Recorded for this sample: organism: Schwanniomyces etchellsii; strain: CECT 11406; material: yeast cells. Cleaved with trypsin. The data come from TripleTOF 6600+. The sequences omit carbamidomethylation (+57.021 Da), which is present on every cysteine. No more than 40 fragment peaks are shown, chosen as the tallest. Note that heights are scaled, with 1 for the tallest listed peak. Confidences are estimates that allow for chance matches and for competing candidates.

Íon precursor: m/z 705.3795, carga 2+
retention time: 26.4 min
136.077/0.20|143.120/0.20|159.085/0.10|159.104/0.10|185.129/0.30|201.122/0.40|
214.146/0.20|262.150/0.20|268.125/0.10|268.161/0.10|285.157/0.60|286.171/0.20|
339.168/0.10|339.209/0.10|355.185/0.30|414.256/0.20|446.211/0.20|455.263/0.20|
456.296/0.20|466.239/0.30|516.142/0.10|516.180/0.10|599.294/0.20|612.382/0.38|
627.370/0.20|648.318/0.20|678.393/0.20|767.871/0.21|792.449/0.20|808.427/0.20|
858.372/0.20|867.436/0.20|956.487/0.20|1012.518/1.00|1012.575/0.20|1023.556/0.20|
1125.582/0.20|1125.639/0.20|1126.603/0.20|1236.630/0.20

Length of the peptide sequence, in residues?
13 residues.

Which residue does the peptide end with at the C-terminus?
R (arginine).

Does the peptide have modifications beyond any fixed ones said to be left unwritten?
No, none.

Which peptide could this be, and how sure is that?
GVQLGYNVIGFSR [secure, 99%]

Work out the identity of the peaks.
{"136.08": "immonium Y", "262.15": "y2", "268.13": "b3-NH3", "285.16": "b3", "455.26": "b5", "466.24": "y4", "678.39": "y6", "792.45": "y7", "1012.52": "y9", "1236.63": "y11-NH3"}

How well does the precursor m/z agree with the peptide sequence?
The calculated value is m/z 705.3804, and the resulting error is -1.3 ppm.

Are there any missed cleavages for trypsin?
No, none.

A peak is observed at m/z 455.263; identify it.
m/z 455.263 is due to b5, that is, the first 5 residues (GVQLG), charge 1+.

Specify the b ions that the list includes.
b3 and b5.